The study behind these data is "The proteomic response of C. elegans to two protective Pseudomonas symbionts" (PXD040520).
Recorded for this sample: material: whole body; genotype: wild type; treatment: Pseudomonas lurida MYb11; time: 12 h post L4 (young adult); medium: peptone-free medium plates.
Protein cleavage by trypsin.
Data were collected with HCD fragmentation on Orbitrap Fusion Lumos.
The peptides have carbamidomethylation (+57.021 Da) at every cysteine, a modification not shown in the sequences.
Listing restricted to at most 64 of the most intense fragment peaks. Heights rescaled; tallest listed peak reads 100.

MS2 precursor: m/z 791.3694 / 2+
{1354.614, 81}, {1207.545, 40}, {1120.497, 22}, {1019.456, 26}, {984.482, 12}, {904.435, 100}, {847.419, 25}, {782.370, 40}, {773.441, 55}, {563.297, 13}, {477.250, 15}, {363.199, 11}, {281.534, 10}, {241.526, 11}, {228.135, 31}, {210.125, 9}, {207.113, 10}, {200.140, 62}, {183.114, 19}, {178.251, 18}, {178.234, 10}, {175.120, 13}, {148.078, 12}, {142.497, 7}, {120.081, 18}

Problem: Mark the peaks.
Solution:
175.120,y1 +R
363.199,y3 +ST
477.250,y4 +N
847.419,y7 +PCI
904.435,y8 +G
1019.456,y9 +D
1120.497,y10 +T
1207.545,y11 +S
1354.614,y12 +F
228.135,b2 +QV
210.125,b2-H2O
200.140,a2
782.370,parent-H2O++
120.081,imm(F)

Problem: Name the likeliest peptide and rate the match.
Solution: QVFSTDGPCINSTR
Chance of being right: 0.99

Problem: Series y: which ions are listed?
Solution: y1, y3, y4, y7, y8, y9, y10, y11 and y12.

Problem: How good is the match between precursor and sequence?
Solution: Theoretical m/z = 791.3699, thus error = -0.7 ppm.

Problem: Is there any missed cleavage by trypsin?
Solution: None present.

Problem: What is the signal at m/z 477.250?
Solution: m/z: 477.250 | Ion: y4 | Description: the last 4 residues (NSTR), charge 1+